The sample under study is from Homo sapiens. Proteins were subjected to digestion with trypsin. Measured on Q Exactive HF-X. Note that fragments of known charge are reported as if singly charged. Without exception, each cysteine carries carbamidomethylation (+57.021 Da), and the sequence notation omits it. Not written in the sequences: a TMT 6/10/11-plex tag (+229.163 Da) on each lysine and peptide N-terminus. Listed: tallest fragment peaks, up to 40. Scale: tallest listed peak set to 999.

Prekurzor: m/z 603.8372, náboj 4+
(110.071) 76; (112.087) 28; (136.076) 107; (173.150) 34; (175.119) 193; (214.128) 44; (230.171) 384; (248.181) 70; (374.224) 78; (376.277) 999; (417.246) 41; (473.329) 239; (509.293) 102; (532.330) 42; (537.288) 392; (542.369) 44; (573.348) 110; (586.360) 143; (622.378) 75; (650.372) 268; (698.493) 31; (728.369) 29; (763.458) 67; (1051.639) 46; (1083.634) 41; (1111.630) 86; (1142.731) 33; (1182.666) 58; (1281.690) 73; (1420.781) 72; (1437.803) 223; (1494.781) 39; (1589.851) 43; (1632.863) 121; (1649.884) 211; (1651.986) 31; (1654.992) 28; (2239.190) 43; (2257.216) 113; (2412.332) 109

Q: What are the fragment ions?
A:
ion	m/z
y_1	175.119
y_3	417.246
y_4	573.348
y_10	1437.803
y_12	1649.884
b_2	374.224
b_3	537.288
b_4	650.372
b_5	763.458
y_6-NH3	728.369
y_10-NH3	1420.781
y_12-NH3	1632.863
a_3	509.293
a_4	622.378
precursor	2412.332
R-NH3 immonium	112.087
Y immonium	136.076
cleaved tag	230.171

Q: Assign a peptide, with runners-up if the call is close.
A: SGYLLPDTKAYGDRIER [confident]